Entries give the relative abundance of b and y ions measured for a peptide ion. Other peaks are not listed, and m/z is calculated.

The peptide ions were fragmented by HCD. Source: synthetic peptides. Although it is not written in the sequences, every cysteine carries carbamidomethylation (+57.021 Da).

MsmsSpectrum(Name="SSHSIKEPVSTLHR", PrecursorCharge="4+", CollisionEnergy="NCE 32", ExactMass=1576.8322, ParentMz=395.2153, m_z=[156.5926, 175.0713, 175.1190, 213.1346, 263.6584, 270.4925, 307.1745, 312.1302, 312.1779, 313.5067, 320.6743, 356.7086, 385.1956, 385.1998, 399.1623, 405.2350, 425.2619, 433.7220, 468.5966, 469.7563, 483.2562, 512.2463, 526.3096, 526.7722, 613.3416, 640.3413, 712.4100, 769.3839, 809.4628], rel_int=[8, 5, 34, 6, 4, 17, 14, 16, 52, 1, 1, 7, 13, 13, 27, 18, 32, 12, 2, 2, 4, 9, 24, 2, 100, 3, 26, 4, 9], ion=["y2(2+)", "b2", "y1", "y3(2+)", "y4(2+)", "y7(3+)", "y5(2+)", "b3", "y2", "y8(3+)", "b6(2+)", "y6(2+)", "b7(2+)", "b11(3+)", "b4", "y7(2+)", "y3", "b8(2+)", "y12(3+)", "y8(2+)", "b9(2+)", "b5", "y4", "b10(2+)", "y5", "b6", "y6", "b7", "y7"])

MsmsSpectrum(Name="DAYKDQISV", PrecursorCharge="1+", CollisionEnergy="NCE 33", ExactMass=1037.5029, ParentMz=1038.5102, m_z=[187.0713, 205.1183, 318.2024, 350.1347, 446.2609, 478.2296, 593.2566, 689.3828, 721.3151, 834.3992, 852.4462, 921.4312], rel_int=[13, 5, 2, 28, 2, 21, 100, 24, 87, 28, 6, 5], ion=["b2", "y2", "y3", "b3", "y4", "b4", "b5", "y6", "b6", "b7", "y7", "b8"])

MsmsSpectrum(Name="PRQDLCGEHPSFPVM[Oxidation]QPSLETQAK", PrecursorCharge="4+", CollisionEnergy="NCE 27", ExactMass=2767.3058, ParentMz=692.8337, m_z=[147.1128, 218.1499, 254.1611, 346.2085, 382.2197, 388.7111, 426.5279, 437.2375, 447.2562, 475.5507, 497.2467, 501.2667, 507.9016, 540.9244, 547.2458, 574.7844, 576.2988, 589.9362, 595.7722, 632.6224, 639.2882, 689.3828, 712.8224, 761.3488, 770.3614, 776.4149, 810.8830, 838.4216, 873.4677, 884.4007, 948.4300, 956.4254, 1001.5262, 1093.4844, 1148.5616, 1424.6376], rel_int=[2, 3, 1, 2, 1, 1, 1, 39, 8, 3, 2, 2, 6, 2, 5, 8, 11, 13, 1, 1, 5, 11, 80, 7, 1, 14, 100, 1, 77, 30, 17, 3, 9, 5, 3, 1], ion=["y1", "y2", "b2", "y3", "b3", "y7(2+)", "b11(3+)", "y8(2+)", "y4", "b12(3+)", "b4", "y9(2+)", "b13(3+)", "b14(3+)", "b9(2+)", "y10(2+)", "y5", "b15(3+)", "b10(2+)", "b16(3+)", "b11(2+)", "y6", "b12(2+)", "b13(2+)", "b6", "y7", "b14(2+)", "y15(2+)", "y8", "b15(2+)", "b16(2+)", "b8", "y9", "b9", "y10", "b12"])

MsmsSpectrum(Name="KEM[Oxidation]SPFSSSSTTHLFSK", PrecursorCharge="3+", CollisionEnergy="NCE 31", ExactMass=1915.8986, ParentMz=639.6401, m_z=[147.1128, 234.1448, 295.1361, 316.1818, 366.7056, 381.2133, 412.1864, 417.2294, 460.7455, 492.2122, 494.2973, 504.2614, 547.7775, 589.2650, 591.2935, 631.3562, 712.3115, 713.3541, 732.4039, 736.3334, 756.8701, 768.8536, 823.3655, 833.4516, 842.3878, 885.9038, 910.3975, 920.4836, 1007.5156, 1094.5476, 1181.5797], rel_int=[78, 74, 27, 17, 17, 76, 20, 29, 48, 85, 51, 60, 38, 27, 31, 70, 46, 52, 79, 76, 33, 36, 53, 72, 29, 34, 32, 100, 59, 48, 47], ion=["y1", "y2", "b5(2+)", "y5(2+)", "y6(2+)", "y3", "b7(2+)", "y7(2+)", "y8(2+)", "b4", "y4", "y9(2+)", "y10(2+)", "b5", "y11(2+)", "y5", "b13(2+)", "y13(2+)", "y6", "b6", "y14(2+)", "b14(2+)", "b7", "y7", "b15(2+)", "b16(2+)", "b8", "y8", "y9", "y10", "y11"])

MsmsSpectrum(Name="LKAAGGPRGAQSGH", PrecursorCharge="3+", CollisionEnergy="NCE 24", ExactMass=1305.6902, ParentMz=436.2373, m_z=[156.0768, 213.0982, 242.1863, 313.2234, 462.2257, 497.7443, 533.2629, 576.3176, 597.3104], rel_int=[5, 2, 7, 2, 8, 13, 100, 3, 12], ion=["y1", "y2", "b2", "b3", "y10(2+)", "y11(2+)", "y12(2+)", "b13(2+)", "y13(2+)"])

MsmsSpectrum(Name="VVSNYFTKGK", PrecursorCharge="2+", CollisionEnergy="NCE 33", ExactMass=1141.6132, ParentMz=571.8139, m_z=[147.1128, 199.1441, 204.1343, 286.1761, 332.2292, 433.2769, 472.7455, 522.2797, 580.3453, 743.4086, 857.4516, 944.4836, 1043.5520], rel_int=[41, 27, 12, 8, 13, 20, 12, 10, 24, 20, 13, 100, 13], ion=["y1", "b2", "y2", "b3", "y3", "y4", "y8(2+)", "y9(2+)", "y5", "y6", "y7", "y8", "y9"])

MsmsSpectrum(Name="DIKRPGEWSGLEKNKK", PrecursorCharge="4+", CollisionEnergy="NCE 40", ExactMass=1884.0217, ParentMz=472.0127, m_z=[147.1128, 216.1343, 229.1183, 257.1608, 259.1765, 275.2078, 305.6872, 323.6978, 380.2398, 389.2507, 398.7192, 408.7505, 452.2665, 491.7589, 510.2792, 513.3143, 517.3456, 535.2749, 545.3062, 552.9775, 563.7856, 620.3276, 646.3882, 686.8646, 759.4723, 764.9152, 796.4312, 816.4938, 903.5258, 982.5105, 1126.5640], rel_int=[100, 4, 18, 9, 9, 42, 5, 8, 9, 69, 8, 16, 16, 10, 10, 12, 57, 10, 8, 43, 25, 5, 53, 9, 10, 12, 24, 32, 23, 5, 12], ion=["y1", "y5(3+)", "b2", "b4(2+)", "y4(2+)", "y2", "b5(2+)", "y5(2+)", "y6(2+)", "y3", "b7(2+)", "y7(2+)", "y8(2+)", "b8(2+)", "y13(3+)", "b4", "y4", "b9(2+)", "y9(2+)", "y14(3+)", "b10(2+)", "b11(2+)", "y5", "y12(2+)", "y6", "y13(2+)", "b7", "y7", "y8", "b8", "b10"])

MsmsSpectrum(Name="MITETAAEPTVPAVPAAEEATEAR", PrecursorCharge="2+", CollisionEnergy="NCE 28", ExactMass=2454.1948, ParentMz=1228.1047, m_z=[175.1190, 245.1318, 246.1561, 346.1795, 375.1987, 475.2221, 476.2463, 547.2834, 576.2698, 647.3069, 656.3306, 676.3260, 718.3440, 804.9150, 847.3866, 876.4058, 944.4393, 947.4429, 1044.4956, 1045.4871, 1055.5186, 1143.5641, 1144.5554, 1214.6012, 1311.6539, 1312.6454, 1410.7223, 1411.7137, 1511.7700, 1608.8228, 1737.8654, 1808.9025, 1879.9396], rel_int=[2, 2, 3, 3, 1, 5, 2, 3, 6, 9, 2, 4, 17, 3, 29, 2, 1, 1, 40, 19, 1, 3, 7, 2, 100, 63, 5, 4, 3, 91, 8, 6, 2], ion=["y1", "b2", "y2", "b3", "y3", "b4", "y4", "y5", "b5", "b6", "y13(2+)", "y6", "b7", "y16(2+)", "b8", "y8", "b9", "y9", "y10", "b10", "y21(2+)", "y11", "b11", "y12", "y13", "b13", "y14", "b14", "y15", "y16", "y17", "y18", "y19"])

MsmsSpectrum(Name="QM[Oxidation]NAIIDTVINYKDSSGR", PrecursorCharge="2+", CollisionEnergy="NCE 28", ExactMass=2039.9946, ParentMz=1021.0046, m_z=[276.1013, 406.2045, 461.1813, 521.2314, 574.2654, 649.3264, 812.3897, 883.4576, 926.4326, 956.9753, 1002.4924, 1039.5167, 1138.5851, 1239.6328, 1354.6598, 1467.7438, 1580.8279], rel_int=[10, 40, 47, 13, 39, 15, 14, 13, 52, 13, 12, 62, 17, 41, 91, 100, 16], ion=["b2", "y4", "b4", "y5", "b5", "y6", "y7", "y16(2+)", "y8", "y17(2+)", "b9", "y9", "y10", "y11", "y12", "y13", "y14"])

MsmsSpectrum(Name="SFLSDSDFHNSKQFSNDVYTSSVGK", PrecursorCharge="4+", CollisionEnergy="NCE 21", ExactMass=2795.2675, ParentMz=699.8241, m_z=[147.1128, 204.1343, 235.1077, 289.6609, 348.1918, 371.1925, 420.7267, 435.2238, 477.2667, 535.2617, 550.2507, 578.3144, 637.2828, 652.9501, 682.3290, 685.9730, 716.3412, 741.3777, 747.3364, 749.6819, 788.0242, 817.0349, 840.4462, 854.7296, 880.9261, 903.7524, 978.9216, 1028.4558], rel_int=[1, 1, 39, 1, 8, 4, 1, 2, 2, 1, 1, 7, 1, 4, 4, 2, 1, 17, 1, 3, 7, 51, 2, 100, 1, 2, 4, 3], ion=["y1", "y2", "b2", "y6(2+)", "b3", "y7(2+)", "y8(2+)", "b4", "y5", "y10(2+)", "b5", "y6", "b6", "b17(3+)", "y18(3+)", "b18(3+)", "y13(2+)", "y7", "b13(2+)", "y20(3+)", "y21(3+)", "y22(3+)", "y8", "y23(3+)", "y16(2+)", "y24(3+)", "b17(2+)", "b18(2+)"])

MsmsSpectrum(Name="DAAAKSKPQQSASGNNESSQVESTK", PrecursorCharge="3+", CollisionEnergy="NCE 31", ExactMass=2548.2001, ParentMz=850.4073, m_z=[147.1128, 187.0713, 248.1605, 258.1085, 329.1456, 335.1925, 457.2405, 464.2351, 513.2723, 544.2725, 556.7884, 563.3035, 592.3069, 635.8229, 664.3337, 672.3675, 683.8077, 691.3621, 721.3552, 778.3766, 778.3941, 842.8979, 865.4261, 886.4139, 897.4789, 939.4272, 993.9592, 994.4688, 1003.4747, 1025.5375, 1043.4934, 1046.9907, 1108.0148, 1108.5117, 1111.0382, 1112.5695, 1146.5568, 1182.0753, 1183.6066, 1222.5546, 1270.6385, 1279.5760, 1366.6080, 1437.6453, 1524.6772], rel_int=[11, 72, 18, 100, 43, 51, 10, 50, 10, 20, 9, 29, 27, 12, 8, 24, 5, 13, 23, 39, 39, 19, 73, 9, 9, 44, 8, 54, 12, 7, 9, 43, 10, 38, 35, 9, 21, 10, 13, 16, 9, 42, 45, 15, 20], ion=["y1", "b2", "y2", "b3", "b4", "y3", "b5", "y4", "b10(2+)", "b6", "b11(2+)", "y5", "b12(2+)", "b13(2+)", "b14(2+)", "b7", "y13(2+)", "y6", "b15(2+)", "b16(2+)", "y7", "b17(2+)", "y8", "b18(2+)", "b9", "y18(2+)", "b20(2+)", "y9", "y19(2+)", "b10", "b21(2+)", "y20(2+)", "b22(2+)", "y10", "y21(2+)", "b11", "y22(2+)", "y23(2+)", "b12", "y11", "b13", "y12", "y13", "y14", "y15"])

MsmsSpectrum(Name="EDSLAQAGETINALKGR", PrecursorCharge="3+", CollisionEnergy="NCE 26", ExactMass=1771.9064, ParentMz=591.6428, m_z=[175.1190, 232.1404, 245.0768, 329.7034, 332.1089, 360.2354, 386.2454, 436.7693, 445.1929, 473.3195, 501.2906, 516.2300, 529.8013, 544.3566, 565.3198, 629.3491, 644.2886, 658.3995, 664.8677, 715.3257, 721.4097, 764.9257, 771.4835, 822.4392, 872.5312, 1001.5738, 1058.5953, 1129.6324], rel_int=[1, 4, 8, 1, 9, 3, 1, 5, 2, 2, 3, 3, 42, 2, 68, 63, 1, 9, 100, 1, 12, 25, 4, 4, 5, 1, 5, 4], ion=["y1", "y2", "b2", "y6(2+)", "b3", "y3", "y7(2+)", "y8(2+)", "b4", "y4", "y9(2+)", "b5", "y10(2+)", "y5", "y11(2+)", "y12(2+)", "b6", "y6", "y13(2+)", "b7", "y14(2+)", "y15(2+)", "y7", "y16(2+)", "y8", "y9", "y10", "y11"])